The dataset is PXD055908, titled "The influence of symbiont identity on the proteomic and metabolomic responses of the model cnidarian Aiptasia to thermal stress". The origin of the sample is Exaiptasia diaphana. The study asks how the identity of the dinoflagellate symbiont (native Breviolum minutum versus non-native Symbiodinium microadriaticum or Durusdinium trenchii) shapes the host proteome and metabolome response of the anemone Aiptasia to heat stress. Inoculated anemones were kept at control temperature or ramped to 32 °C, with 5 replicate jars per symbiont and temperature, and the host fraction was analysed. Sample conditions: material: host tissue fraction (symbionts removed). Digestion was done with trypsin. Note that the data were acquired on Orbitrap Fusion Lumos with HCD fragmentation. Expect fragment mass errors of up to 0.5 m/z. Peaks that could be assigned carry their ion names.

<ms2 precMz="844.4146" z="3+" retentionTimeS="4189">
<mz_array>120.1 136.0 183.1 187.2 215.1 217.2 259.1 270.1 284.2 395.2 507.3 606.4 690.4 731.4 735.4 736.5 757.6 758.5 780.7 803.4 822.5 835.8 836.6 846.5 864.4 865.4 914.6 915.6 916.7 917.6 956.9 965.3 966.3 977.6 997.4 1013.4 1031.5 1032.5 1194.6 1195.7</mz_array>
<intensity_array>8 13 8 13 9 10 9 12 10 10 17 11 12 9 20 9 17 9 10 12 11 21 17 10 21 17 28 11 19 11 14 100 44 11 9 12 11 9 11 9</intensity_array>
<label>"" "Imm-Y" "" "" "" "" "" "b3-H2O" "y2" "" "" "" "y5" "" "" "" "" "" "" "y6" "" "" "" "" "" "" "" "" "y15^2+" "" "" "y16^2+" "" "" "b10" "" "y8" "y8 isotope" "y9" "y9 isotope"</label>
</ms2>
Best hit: ASEEDAPPLSVQLYDLLYENHK
Reliability: very likely
PTMs: none | Formula: C113H171N27O39 | Calculated monoisotopic mass: 2530.2227 Da | Matched intensity: 36% | From protein: Aminotransferase class V domain-containing protein (A0A913Y9N0) | Organism: Exaiptasia diaphana | Precursor neutral mass: 2530.222 Da | Stretches of unproven order: A1-A6, P8-S10, V11-L13, D15-L16, Y18-N20, H21-K22